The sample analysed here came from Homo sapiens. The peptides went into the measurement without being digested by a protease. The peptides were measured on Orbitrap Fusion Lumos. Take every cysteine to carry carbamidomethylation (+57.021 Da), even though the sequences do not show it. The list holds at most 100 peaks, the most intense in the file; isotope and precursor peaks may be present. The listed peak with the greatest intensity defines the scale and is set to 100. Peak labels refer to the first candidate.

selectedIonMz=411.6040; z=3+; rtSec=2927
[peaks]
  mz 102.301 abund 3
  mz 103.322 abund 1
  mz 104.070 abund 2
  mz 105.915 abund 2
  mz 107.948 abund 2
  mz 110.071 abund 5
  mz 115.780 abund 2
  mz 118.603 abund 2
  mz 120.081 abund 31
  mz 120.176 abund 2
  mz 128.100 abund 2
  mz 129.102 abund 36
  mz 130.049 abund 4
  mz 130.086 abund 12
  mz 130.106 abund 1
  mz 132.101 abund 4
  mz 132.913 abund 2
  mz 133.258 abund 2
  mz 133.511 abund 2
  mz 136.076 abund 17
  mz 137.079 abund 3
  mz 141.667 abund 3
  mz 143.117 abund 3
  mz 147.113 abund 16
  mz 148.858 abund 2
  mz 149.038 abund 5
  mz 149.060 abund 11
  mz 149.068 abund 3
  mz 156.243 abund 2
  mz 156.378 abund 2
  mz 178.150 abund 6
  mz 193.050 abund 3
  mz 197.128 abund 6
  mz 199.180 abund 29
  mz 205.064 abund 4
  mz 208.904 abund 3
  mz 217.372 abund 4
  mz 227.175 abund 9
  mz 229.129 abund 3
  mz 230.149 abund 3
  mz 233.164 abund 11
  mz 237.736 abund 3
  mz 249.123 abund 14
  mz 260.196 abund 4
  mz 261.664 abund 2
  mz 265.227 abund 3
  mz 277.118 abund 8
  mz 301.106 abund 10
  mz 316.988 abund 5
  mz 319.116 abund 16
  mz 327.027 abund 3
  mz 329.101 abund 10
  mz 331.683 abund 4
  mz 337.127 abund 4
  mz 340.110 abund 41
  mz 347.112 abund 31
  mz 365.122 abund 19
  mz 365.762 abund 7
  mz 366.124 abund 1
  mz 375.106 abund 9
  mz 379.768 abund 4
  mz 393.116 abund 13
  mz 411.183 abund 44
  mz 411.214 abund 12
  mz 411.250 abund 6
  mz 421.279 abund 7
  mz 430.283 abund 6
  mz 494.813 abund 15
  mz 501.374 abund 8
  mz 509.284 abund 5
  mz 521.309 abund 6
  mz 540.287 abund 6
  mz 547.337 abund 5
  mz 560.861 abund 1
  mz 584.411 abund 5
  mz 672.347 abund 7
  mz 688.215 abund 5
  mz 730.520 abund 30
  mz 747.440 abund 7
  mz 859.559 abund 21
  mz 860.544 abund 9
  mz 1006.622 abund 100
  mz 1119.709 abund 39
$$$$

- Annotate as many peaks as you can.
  {"147.11": "y1 +K", "260.20": "y2 +L", "501.37": "y4 +KL", "730.52": "y6 +TK", "365.76": "y6^2", "859.56": "y7 +E", "430.28": "y7^2", "1006.62": "y8 +F", "1119.71": "y9 +L", "227.18": "b2 +LL", "129.10": "y1-18", "130.09": "y1-17", "421.28": "y7-18^2", "494.81": "y8-18^2", "199.18": "a2", "230.15": "int. TK", "249.12": "int. FE-28", "277.12": "int. FE", "120.08": "imm(F)", "130.11": "y1-18 isotope"}

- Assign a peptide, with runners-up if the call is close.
  1) LLFETKKLLK (prob. 0.99)

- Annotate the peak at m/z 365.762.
  What appears at m/z 365.762 is y6^2, namely the last 6 residues (TKKLLK), charge 2+.

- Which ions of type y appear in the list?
  y1, y2, y4, y6, y7, y8 and y9.

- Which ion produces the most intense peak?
  The identity of the m/z 1006.622 peak is y8: the last 8 residues (FETKKLLK), charge 1+.

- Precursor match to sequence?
  Using the theoretical m/z of 411.6041, one obtains an error of -0.2 ppm.